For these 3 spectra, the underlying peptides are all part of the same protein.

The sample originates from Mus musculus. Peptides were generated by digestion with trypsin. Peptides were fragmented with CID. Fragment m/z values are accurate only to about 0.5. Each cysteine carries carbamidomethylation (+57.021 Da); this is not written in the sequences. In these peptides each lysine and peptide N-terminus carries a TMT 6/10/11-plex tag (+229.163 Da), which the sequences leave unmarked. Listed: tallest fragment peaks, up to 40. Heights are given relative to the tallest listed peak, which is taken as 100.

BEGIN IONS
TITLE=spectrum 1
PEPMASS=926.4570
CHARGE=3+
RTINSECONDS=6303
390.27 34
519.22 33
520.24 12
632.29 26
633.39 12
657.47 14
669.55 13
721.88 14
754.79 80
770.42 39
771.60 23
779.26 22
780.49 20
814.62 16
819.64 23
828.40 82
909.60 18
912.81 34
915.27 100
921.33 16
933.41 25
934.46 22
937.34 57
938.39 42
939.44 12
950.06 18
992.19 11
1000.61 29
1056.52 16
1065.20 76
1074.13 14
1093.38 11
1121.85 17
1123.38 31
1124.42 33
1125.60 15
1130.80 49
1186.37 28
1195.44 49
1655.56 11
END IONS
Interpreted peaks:
519.22,y4
632.29,y5 +L
779.26,y6 +F
937.34,y8 +GT
1123.38,y9 +W
657.47,b4
770.42,b5 +L
933.41,b6 +Y
1093.38,b7 +C
754.79,b11(2+)
828.40,b12(2+) +F
921.33,b13(2+) +W
390.27,y3 or y6(2+)
520.24,y4 M+1
633.39,y5 M+1
771.60,b5 M+1
938.39,y8 M+1
Assignment: VQSLLYCNENGFWGTFLESQR
Estimated confidence: 99%

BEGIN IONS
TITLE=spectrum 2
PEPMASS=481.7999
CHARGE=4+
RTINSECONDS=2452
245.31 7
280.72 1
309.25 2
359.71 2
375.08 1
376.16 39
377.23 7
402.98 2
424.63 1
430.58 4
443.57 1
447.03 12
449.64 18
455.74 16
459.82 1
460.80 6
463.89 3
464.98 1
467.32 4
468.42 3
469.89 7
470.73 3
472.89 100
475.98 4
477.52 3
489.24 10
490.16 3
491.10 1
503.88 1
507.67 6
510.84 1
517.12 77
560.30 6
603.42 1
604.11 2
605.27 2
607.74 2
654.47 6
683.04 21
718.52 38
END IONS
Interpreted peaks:
376.16,y1 +K
489.24,y2 +I
309.25,y4(2+) +GA
654.47,b9(2+)
683.04,b10(2+) +G
455.74,b10(3+)
517.12,b12(3+) +AI
449.64,b10-18(3+)
718.52,y5 or b11(2+)
377.23,y1 M+1
490.16,y2 M+1
Assignment: RLHEIQISTGAIK
Estimated confidence: 98%

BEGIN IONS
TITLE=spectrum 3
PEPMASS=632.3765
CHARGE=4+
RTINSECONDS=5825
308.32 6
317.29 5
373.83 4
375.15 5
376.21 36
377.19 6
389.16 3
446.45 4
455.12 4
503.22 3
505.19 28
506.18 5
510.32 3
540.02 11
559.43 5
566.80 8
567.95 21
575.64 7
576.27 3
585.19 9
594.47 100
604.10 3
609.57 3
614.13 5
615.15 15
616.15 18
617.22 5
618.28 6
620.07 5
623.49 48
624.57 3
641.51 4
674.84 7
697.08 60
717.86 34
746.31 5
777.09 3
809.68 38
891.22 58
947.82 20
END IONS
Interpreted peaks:
376.21,y1 +K
505.19,y2 +E
746.31,y4 +LQ
567.95,y7(2+) +PQY
641.51,y8(2+) +F
566.80,b8(2+)
623.49,b9(2+) +I
697.08,b10(2+) +F
809.68,b12(2+) +PQ
891.22,b13(2+) +Y
947.82,b14(2+) +L
616.15,y3-17
615.15,y3-18 or b9-17(2+)
377.19,y1 M+1
506.18,y2 M+1
617.22,y3-17 M+1
Assignment: LHLQGLQIIFPQYLQEK
Estimated confidence: 99%

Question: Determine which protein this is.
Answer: BMP/retinoic acid-inducible neural-specific protein 1 (Brinp1, Q920P3).

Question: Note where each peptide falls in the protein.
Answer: RLHEIQISTGAIK (181-193), LHLQGLQIIFPQYLQEK (225-241), VQSLLYCNENGFWGTFLESQR (391-411).

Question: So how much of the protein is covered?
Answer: Coverage 7% (51/760 residues).